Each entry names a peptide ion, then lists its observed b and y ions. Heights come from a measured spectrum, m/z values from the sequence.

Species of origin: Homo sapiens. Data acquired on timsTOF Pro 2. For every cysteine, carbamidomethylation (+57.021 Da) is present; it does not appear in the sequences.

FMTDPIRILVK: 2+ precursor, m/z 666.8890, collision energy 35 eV
246.18	56	y2
279.12	100	b2
380.16	39	b3
495.19	10	b4
592.24	52	b5
628.45	50	y5
705.33	34	b6
741.53	35	y6
838.59	60	y7
861.43	67	b7
953.61	43	y8
974.51	42	b8
1054.66	73	y9
1087.60	57	b9
1185.70	5	y10
1186.67	60	b10

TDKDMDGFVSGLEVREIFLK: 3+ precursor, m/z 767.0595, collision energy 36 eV
260.20	69	y2
407.27	58	y3
452.78	100	y7^2
460.20	51	b4
520.35	30	y4
577.25	51	b11^2
591.24	31	b5
602.36	75	y10^2
645.87	26	y11^2
649.39	21	y5
695.41	19	y12^2
706.27	64	b6
763.29	33	b7
768.94	90	y13^2
797.45	49	y14^2
805.49	45	y6
854.97	62	y15^2
920.49	59	y16^2
946.96	47	b17^2
978.00	90	y17^2
1009.43	41	b9
1020.49	47	b18^2
1033.60	57	y8
1042.05	52	y18^2
1077.03	57	b19^2
1096.46	59	b10
1146.69	58	y9
1203.71	42	y10
1290.74	36	y11
1395.61	37	b13

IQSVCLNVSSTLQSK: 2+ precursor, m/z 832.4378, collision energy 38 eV
242.15	100	b2
428.25	86	b4
576.34	76	y5
663.37	66	y6
701.37	36	b6
750.40	52	y7
849.47	58	y8
914.48	23	b8
963.51	24	y9
1076.59	79	y10
1236.63	73	y11
1335.69	28	y12
1422.73	56	y13
1430.73	22	b13

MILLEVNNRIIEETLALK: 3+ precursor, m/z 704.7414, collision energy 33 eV
245.13	30	b2
331.23	9	y3
358.22	21	b3
444.32	20	y4
471.30	16	b4
542.30	17	b9^2
545.37	22	y5
593.36	18	y10^2
598.84	17	b10^2
600.34	14	b5
650.39	22	y11^2
674.41	25	y6
699.41	14	b6
707.41	45	y12^2
756.94	15	y13^2
803.45	11	y7
813.45	26	b7
821.46	74	y14^2
878.00	45	y15^2
916.53	19	y8
927.50	7	b8
934.55	100	y16^2
991.09	38	y17^2
1029.62	11	y9
1641.92	7	y14

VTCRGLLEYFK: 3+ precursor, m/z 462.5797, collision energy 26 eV
294.18	51	y2
457.24	58	y3
465.25	29	b8^2
574.28	47	b5
586.29	30	y4
593.31	44	y9^2
643.83	100	y10^2
687.36	38	b6
699.37	48	y5
800.44	47	b7
929.49	33	b8
1025.58	18	y8

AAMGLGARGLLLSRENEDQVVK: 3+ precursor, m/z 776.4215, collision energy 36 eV
444.23	65	b5
588.34	43	y5
602.30	100	y10^2
684.40	75	b14^2
715.39	87	y12^2
927.98	73	b18^2
992.01	89	b19^2
1041.54	76	b20^2
1091.08	65	b21^2
1116.56	65	y9

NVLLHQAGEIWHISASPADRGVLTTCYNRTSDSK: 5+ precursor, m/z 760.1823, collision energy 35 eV
234.14	49	y2
327.20	36	b3
349.17	58	y3
440.29	100	b4
481.76	38	b9^2
485.73	51	y8^2
565.75	51	y9^2
577.35	37	b5
666.80	48	y11^2
699.87	33	b12^2
705.40	60	b6
723.34	57	y12^2
756.41	67	b13^2
776.44	24	b7
801.38	58	y14^2
807.40	85	y7
835.44	31	b15^2
927.49	57	b17^2
962.51	38	b9
970.46	33	y8
972.47	43	y17^2
1020.99	39	y18^2
1064.51	42	y19^2
1075.59	42	b10
1100.03	42	y20^2
1130.49	24	y9
1143.54	13	y21^2
1261.67	28	b11
1268.61	37	y23^2
1332.58	4	y11

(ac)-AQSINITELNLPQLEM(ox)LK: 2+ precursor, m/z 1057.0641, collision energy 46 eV
329.15	59	b3
407.23	61	y3
442.23	67	b4
536.27	98	y4
556.27	73	b5
649.36	100	y5
669.36	92	b6
770.40	51	b7
874.47	94	y7
987.55	41	y8
1012.53	40	b9
1101.60	64	y9
1214.68	58	y10
1239.66	62	b11
1343.72	52	y11
1671.90	17	y14

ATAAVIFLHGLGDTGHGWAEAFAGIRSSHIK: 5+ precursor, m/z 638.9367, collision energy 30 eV
244.13	27	b3
260.20	39	y2
414.23	54	b5
593.84	100	y11^2
658.36	62	y12^2
674.39	21	b7
693.88	49	y13^2
727.42	73	y6
781.41	63	b16^2
786.92	19	y14^2
815.43	59	y15^2
840.51	30	y7
897.53	31	y8
968.56	42	y9
1105.56	21	y21^2
1115.63	65	y10
1186.67	32	y11